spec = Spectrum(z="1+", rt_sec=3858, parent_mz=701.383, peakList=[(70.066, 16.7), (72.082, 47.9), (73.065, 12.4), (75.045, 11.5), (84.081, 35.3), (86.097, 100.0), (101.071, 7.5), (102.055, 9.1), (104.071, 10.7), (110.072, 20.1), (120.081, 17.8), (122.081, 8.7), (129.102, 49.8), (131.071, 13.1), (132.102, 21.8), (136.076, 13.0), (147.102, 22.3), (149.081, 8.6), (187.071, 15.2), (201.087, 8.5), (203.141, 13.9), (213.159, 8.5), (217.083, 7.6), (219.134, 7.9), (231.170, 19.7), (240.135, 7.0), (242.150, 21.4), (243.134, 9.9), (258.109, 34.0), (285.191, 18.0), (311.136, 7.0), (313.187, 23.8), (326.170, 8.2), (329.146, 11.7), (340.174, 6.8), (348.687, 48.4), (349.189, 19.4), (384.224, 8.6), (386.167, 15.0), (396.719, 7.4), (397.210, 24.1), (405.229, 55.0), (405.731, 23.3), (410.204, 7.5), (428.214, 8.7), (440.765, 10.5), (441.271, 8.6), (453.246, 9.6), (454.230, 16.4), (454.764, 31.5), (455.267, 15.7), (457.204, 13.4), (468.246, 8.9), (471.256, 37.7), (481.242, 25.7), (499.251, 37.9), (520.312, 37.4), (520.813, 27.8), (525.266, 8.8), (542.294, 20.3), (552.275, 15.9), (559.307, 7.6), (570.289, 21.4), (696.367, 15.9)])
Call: GEAAGLAL (prob. 95%)
Modified residues: none; Elemental formula: C30H52N8O11; Matched intensity: 35%; Organism: Homo sapiens; Stretches of unproven order: G1-E2
Annotated peaks: 86.097 is imm. L/I; 499.251 is b6; 471.256 is a6; 258.109 is b3; 481.242 is b6-H2O; 313.187 is int AAGL; 132.102 is y1; 570.289 is b7; 242.150 is int AGL; 542.294 is a7; 552.275 is b7-H2O; 187.071 is b2; 386.167 is b5; 203.141 is y2; 329.146 is b4; 102.055 is imm. E; 311.136 is b4-H2O

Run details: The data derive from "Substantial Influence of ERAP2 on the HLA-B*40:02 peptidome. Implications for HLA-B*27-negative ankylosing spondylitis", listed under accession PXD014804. The sample under study is from Homo sapiens. Conditions of this sample: strain: HMy2.C1R transfected with HLA-B*40:02; material: B lymphoblastoid cells; extract: HLA class I-bound peptides (W6/32 immunoaffinity, acid elution). Enzyme: none (no digestion step). Fragment spectra were generated by HCD and measured on Q Exactive.